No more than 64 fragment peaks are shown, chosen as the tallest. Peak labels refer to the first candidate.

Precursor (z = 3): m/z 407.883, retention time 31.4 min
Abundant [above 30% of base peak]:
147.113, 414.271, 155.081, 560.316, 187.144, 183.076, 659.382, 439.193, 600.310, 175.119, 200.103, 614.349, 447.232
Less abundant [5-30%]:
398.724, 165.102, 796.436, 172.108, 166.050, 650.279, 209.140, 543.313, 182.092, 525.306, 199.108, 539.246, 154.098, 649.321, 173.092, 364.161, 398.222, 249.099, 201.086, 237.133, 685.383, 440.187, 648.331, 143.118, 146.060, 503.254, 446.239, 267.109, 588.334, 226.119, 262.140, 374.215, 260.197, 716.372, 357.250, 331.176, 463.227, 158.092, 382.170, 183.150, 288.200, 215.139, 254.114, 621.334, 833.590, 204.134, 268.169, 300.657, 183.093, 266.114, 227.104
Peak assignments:
y1+ +R: 175.119
y4+ +SQG: 447.232
y5+ +I: 560.316
y6+ +V: 659.382
y7+ +H: 796.436
y7++: 398.724
b2+ +AQ: 200.103
y1-NH3+: 158.092
y9-NH3++: 503.254
b2-H2O+: 182.092
b2-NH3+: 183.076
a2+: 172.108
PEH internal: 364.161
PEHV internal: 463.227
Peptide candidates:
  AQPEHVISQGR (confident, 99%)
Molecular formula: C51H84N18O17
Theoretical neutral mass: 1220.6262 Da
Bonds covered: 6 of 10
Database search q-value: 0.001
Species: Rattus norvegicus
Observed mass: 1220.627 Da
Residues the ladder does not order: A1-Q2, P3-E4, S8-G10
Probably mixed in: QAAEGPLK/2 at m/z 407.23, with y1+ 147.113, y2+ 260.197, y3+ 357.250, y4+ 414.271, y5+ 543.313, y6+ 614.349, y7+ 685.383

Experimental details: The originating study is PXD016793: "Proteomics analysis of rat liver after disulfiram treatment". Taxon: Rattus norvegicus. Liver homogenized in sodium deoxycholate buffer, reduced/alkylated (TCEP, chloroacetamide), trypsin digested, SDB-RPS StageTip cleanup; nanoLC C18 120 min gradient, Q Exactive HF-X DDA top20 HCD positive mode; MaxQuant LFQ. Conditions of this sample: strain: Sprague-Dawley; material: liver; treatment: disulfiram; dose: 100 mg/kg body weight; medium: standard diet; time: 12 weeks. enzyme=trypsin. These are HCD spectra.